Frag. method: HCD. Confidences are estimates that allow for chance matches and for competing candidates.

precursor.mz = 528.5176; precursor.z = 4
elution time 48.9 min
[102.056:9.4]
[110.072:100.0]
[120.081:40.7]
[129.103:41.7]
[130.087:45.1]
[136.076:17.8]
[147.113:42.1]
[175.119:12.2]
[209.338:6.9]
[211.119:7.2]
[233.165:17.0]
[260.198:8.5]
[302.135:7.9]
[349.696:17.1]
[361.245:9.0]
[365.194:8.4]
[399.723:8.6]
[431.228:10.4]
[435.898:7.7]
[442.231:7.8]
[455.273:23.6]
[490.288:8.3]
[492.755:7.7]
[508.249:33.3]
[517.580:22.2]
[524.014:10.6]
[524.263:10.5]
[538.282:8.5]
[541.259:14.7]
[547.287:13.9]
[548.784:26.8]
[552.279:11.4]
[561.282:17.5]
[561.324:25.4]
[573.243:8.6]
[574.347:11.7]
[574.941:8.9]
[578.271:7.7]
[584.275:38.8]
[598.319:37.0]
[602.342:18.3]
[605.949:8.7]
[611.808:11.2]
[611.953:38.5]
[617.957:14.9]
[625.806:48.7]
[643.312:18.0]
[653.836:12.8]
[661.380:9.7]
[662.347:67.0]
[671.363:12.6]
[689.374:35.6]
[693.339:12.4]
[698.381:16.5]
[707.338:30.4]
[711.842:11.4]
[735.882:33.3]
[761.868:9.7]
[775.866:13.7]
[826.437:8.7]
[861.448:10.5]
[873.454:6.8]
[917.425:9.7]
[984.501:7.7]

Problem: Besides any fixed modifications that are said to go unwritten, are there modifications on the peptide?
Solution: No, there is none to report.

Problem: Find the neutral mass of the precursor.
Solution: Take the m/z, subtract 1.00728, multiply what remains by 4, and you get 2110.041 Da.

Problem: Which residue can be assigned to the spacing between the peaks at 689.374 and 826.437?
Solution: The gap is 137.063, which matches histidine (H), residue mass 137.059.

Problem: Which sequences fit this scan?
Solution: ARLNFSHGTHEYHAETIK
Probability correct: 0.99

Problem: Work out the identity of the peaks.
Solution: 147.113: y1+; 260.198: y2+; 361.245: y3+; 490.288: y4+; 561.324: y5+; 698.381: y6+; 349.696: y6++; 861.448: y7+; 431.228: y7++; 643.312: y11++; 711.842: y12++; 455.273: b4+; 602.342: b5+; 689.374: b6+; 826.437: b7+; 442.231: b8++; 984.501: b9+; 492.755: b9++; 561.282: b10++; 625.806: b11++; 707.338: b12++; 775.866: b13++; 517.580: b13+++; 541.259: b14+++; 584.275: b15+++; 617.957: b16+++; 129.103: y1-H2O+; 130.087: y1-NH3+; 211.119: b2-NH3+; 671.363: b6-H2O+; 552.279: b10-H2O++; 917.425: b16-H2O++; 574.347: a5+; 661.380: a6+; 524.014: precursor-H2O++++; 524.263: precursor-NH3++++; 302.135: AET internal; 102.056: Imm-E; 110.072: Imm-H; 120.081: Imm-F; 136.076: Imm-Y

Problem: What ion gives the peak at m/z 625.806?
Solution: The signal at m/z 625.806 corresponds to b11++, namely the first 11 residues (ARLNFSHGTHE), charge 2+.

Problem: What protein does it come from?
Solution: Pyruvate kinase PKM (PKM, P14618), residues 72 to 89.

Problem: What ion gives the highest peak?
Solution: The ion observed at m/z 110.072 is Imm-H. It represents the immonium ion of histidine.

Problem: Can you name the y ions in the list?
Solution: y1, y2, y3, y4, y5, y6, y7, y11 and y12.